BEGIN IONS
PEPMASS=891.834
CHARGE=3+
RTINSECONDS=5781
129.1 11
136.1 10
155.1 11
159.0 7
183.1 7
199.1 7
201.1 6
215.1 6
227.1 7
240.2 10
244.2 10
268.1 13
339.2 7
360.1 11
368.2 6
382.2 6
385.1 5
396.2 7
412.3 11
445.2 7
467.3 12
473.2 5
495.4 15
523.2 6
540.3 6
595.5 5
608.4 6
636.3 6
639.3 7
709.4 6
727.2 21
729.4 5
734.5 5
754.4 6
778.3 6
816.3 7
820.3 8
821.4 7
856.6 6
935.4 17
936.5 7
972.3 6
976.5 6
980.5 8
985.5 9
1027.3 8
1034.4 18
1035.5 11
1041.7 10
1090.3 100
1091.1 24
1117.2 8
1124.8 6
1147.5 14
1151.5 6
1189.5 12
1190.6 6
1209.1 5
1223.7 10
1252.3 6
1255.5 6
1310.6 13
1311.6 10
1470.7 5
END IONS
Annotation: {"244.2": "y2", "412.3": "y4", "540.3": "y5", "754.4": "y7", "1041.7": "y19^2", "1090.3": "y20^2", "1223.7": "y23^2", "129.1": "b2", "382.2": "b5", "495.4": "b6", "227.1": "y2-17", "467.3": "a6", "727.2": "y13-18^2 or y20^3"}
Peptide call: AGVPGIPPNSTLVFDVELLDVKPAPK [0.99]
Modifications: none
Molecular formula: C124H201N29O36
Theoretical neutral mass: 2672.4789 Da
Bond coverage: 9 of 25
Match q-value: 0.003

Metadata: The sample was digested using trypsin. The fragmentation method was HCD, and the measurements were made on Orbitrap Fusion. Fragments were measured at unit resolution, so match them within 0.5 m/z.